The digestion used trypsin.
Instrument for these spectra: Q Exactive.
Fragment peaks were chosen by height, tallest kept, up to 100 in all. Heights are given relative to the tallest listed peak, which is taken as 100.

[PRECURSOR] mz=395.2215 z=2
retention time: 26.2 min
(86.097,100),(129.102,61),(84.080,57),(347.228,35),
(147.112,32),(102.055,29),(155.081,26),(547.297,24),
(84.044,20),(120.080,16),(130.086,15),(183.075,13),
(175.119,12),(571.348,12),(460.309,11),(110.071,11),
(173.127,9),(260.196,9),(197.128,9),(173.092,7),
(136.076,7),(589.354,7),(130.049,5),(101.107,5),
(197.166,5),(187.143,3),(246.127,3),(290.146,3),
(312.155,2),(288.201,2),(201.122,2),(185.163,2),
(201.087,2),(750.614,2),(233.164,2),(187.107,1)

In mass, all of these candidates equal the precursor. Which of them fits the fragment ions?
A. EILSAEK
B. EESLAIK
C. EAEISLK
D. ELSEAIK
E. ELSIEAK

Result: C, EAEISLK. The number of matched b and y ions is 1 for A, 2 for B, 6 for C, 2 for D and 1 for E.

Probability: 99%
Peak labels:
147.112  y1
260.196  y2
347.228  y3
460.309  y4
589.354  y5
201.087  b2
129.102  y1-H2O
130.086  y1-NH3
571.348  y5-H2O
183.075  b2-H2O
102.055  a1
173.092  a2
173.127  internal IS-CO
201.122  internal IS
84.044  immonium E-H2O
84.080  immonium K-NH3
86.097  immonium L/I
101.107  immonium K